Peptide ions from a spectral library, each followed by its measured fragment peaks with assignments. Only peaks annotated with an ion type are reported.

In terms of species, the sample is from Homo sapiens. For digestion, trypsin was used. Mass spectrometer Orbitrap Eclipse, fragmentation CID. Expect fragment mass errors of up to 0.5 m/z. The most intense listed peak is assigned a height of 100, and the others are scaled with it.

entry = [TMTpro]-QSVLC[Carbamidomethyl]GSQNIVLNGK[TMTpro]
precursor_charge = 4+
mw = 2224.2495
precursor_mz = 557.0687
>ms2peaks
696.7/100 (b10++)
746.2/92 (b11++)
619.4/90 (b3)
451.4/88 (y1)
732.5/61 (b4)
508.5/60 (y2)
622.4/55 (y3)
620.5/34 (b3 iso1)
718.5/32 (y4-NH3)
667.4/31 (y10++)
640.0/29 (b9++)
605.4/27 (y3-NH3)
735.5/24 (y4)
733.5/23 (b4 iso1)
452.4/20 (y1 iso1)
509.5/18 (y2 iso1)
502.4/17 (b2-H2O)
Confidence: confident

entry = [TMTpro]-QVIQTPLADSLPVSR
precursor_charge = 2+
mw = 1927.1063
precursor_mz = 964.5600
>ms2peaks
658.4/100 (y6)
1054.7/65 (y10)
874.6/57 (b5)
1270.8/54 (b9)
1396.8/52 (y13)
645.5/50 (b3)
1155.7/46 (y11)
773.5/45 (b4 or y7)
532.4/44 (b2)
1283.7/41 (y12)
1495.9/40 (y14)
433.3/33 (b1)
1470.9/26 (b11)
458.3/20 (y4)
1357.7/14 (b10)
844.5/12 (y8)
1266.6/12 (y12-NH3)
939.5/11 (y9-H2O)
1055.7/11 (y10 iso1)
405.3/11 (a1)
1084.7/10 (b7)
441.3/10 (y4-NH3)
1452.9/9 (b11-H2O)
1753.9/9 (b14)
1156.8/9 (y11 iso1)
Confidence: confident

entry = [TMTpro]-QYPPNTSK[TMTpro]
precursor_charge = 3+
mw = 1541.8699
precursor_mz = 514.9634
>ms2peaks
503.2/100 (b6++)
596.4/88 (b2)
465.4/71 (y6-H2O++)
474.4/56 (y6++)
538.4/30 (y2)
451.3/24 (y1)
494.3/17 (b6-H2O++)
537.7/13 (b7-H2O++)
639.4/10 (y3)
850.5/9 (y5)
433.2/9 (b1)
904.6/7 (b5)
452.8/6 (b5++)
597.2/4 (b2 iso1)
425.9/3 (y5++)
753.5/2 (y4)
Confidence: confident

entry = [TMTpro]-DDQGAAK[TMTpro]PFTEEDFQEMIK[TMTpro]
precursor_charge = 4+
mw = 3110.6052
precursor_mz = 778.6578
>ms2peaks
647.9/100 (b7++)
806.6/80 (y4-H2O or b16+++)
451.3/59 (y1)
564.4/40 (y2)
695.4/14 (y3)
1209.3/13 (b16++)
1080.5/12 (b14++)
1274.9/12 (b17++)
1007.3/10 (b13++)
885.1/9 (b11++)
824.5/9 (y4)
949.6/6 (b12++)
909.7/6 (y12++)
820.5/6 (b10++)
452.3/6 (y1 iso1)
565.4/5 (y2 iso1)
791.5/4 (b5)
663.5/4 (b3)
720.3/3 (b4)
862.4/3 (b6)
952.7/3 (y5)
825.5/2 (y4 iso1)
Confidence: confident

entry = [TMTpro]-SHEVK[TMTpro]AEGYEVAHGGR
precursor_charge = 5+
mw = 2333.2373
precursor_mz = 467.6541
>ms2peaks
526.9/100 (y12+++)
329.8/92 (b3++)
580.5/89 (b10+++)
559.9/58 (y13+++)
573.5/47 (y11++)
379.3/42 (b4++)
426.3/34 (y4)
613.5/33 (b11+++)
537.6/29 (y10++ or b9+++)
497.3/25 (y5)
265.2/23 (b2++)
289.2/23 (y3)
213.7/16 (y4++)
298.7/10 (y6++)
445.1/9 (y8++)
392.2/9 (b1)
249.3/8 (y5++)
725.4/8 (y7)
427.3/8 (y4 iso1)
498.2/7 (y5 iso1)
658.4/5 (b3)
Confidence: confident

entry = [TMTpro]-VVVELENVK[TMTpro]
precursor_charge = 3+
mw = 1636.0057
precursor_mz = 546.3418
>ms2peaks
451.3/100 (y1)
593.9/98 (b8++)
487.3/30 (b6++)
731.5/27 (b4)
422.8/25 (b5++)
844.6/13 (b5)
388.5/9 (y4-H2O++)
602.4/9 (b3)
664.5/8 (y3)
647.5/8 (y3-NH3)
366.3/6 (b4++)
776.5/6 (y4-NH3)
452.3/5 (y1 iso1)
973.6/5 (b6)
503.4/3 (b2)
357.2/3 (b4-H2O++)
732.5/3 (b4 iso1)
453.8/2 (y5++)
845.6/2 (b5 iso1)
1087.7/2 (b7)
665.5/2 (y3 iso1)
Confidence: confident